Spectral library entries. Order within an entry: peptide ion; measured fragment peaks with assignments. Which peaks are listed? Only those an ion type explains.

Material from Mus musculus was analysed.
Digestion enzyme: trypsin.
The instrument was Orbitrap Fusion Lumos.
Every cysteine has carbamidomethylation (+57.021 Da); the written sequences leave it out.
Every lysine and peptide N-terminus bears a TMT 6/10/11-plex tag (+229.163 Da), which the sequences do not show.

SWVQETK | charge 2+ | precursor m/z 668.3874
230.171; 100 (intact tag)
289.208; 8 (a1)
317.203; 20 (b1)
376.276; 48 (y1)
475.287; 9 (a2)
477.324; 13 (y2)
503.282; 15 (b2)
602.350; 11 (b3)
606.366; 8 (y3)
730.408; 7 (b4)
734.425; 11 (y4)
833.493; 6 (y5)
859.444; 9 (b5)
Estimated confidence: 99%

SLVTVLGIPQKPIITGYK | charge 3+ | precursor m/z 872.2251
230.171; 100 (intact tag)
317.203; 18 (b1)
376.277; 16 (y1)
402.292; 8 (a2)
430.287; 24 (b2)
529.356; 24 (b3)
539.340; 9 (y2)
583.378; 11 (internal PQK)
596.362; 12 (y3)
612.393; 8 (b4-H2O)
630.404; 31 (b4)
697.410; 16 (y4)
711.462; 7 (b5-H2O)
729.473; 20 (b5)
802.005; 11 (y10++)
802.507; 13 (y10++ iso1)
810.495; 8 (y5)
842.557; 14 (b6)
899.578; 29 (b7)
1012.665; 8 (b8)
1020.631; 24 (y7)
Estimated confidence: 99%

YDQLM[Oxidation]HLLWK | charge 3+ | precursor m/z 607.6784
136.076; 43 (Imm-Y)
223.156; 15 (internal HL-CO)
230.171; 100 (intact tag)
251.151; 12 (internal HL)
376.277; 87 (y1)
393.235; 8 (b1)
508.262; 41 (b2)
562.356; 96 (y2)
636.321; 90 (b3)
675.441; 87 (y3)
721.409; 21 (a4)
749.405; 84 (b4)
788.525; 33 (y4)
832.442; 72 (b5-CH4SO)
896.440; 48 (b5)
Estimated confidence: 99%

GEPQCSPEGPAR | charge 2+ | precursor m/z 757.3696
155.082; 17 (internal GP)
158.092; 21 (y1-NH3)
175.119; 96 (y1)
226.119; 25 (internal PQ)
227.103; 11 (internal EP)
230.170; 41 (intact tag)
259.197; 13 (a1)
284.124; 11 (internal PEG)
287.192; 37 (b1)
326.183; 20 (y3-NH3)
383.204; 29 (y4-NH3)
386.150; 11 (internal PQC)
388.240; 79 (a2)
400.231; 98 (y4)
416.235; 100 (b2)
609.300; 17 (y6-NH3)
613.351; 11 (a4)
626.326; 30 (y6)
641.346; 24 (b4)
713.359; 28 (y7)
748.362; 10 (prec-H2O++)
773.382; 20 (a5)
801.378; 23 (b5)
860.414; 17 (a6)
873.389; 18 (y8)
888.409; 28 (b6)
1086.510; 13 (a8)
1098.501; 89 (y10)
1114.504; 15 (b8)
1171.526; 13 (b9)
Estimated confidence: 99%

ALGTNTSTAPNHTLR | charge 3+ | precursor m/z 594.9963
175.119; 30 (y1)
230.171; 100 (intact tag)
273.213; 15 (a1)
301.208; 26 (b1)
369.207; 15 (y6++)
414.292; 29 (b2)
471.314; 37 (b3)
526.310; 13 (y4)
544.368; 12 (a4)
554.351; 23 (b4-H2O)
572.362; 46 (b4)
640.353; 20 (y5)
658.408; 9 (a5)
686.404; 52 (b5)
737.406; 57 (y6)
787.451; 12 (b6)
808.440; 14 (y7)
909.488; 14 (y8)
996.521; 10 (y9)
Estimated confidence: 99%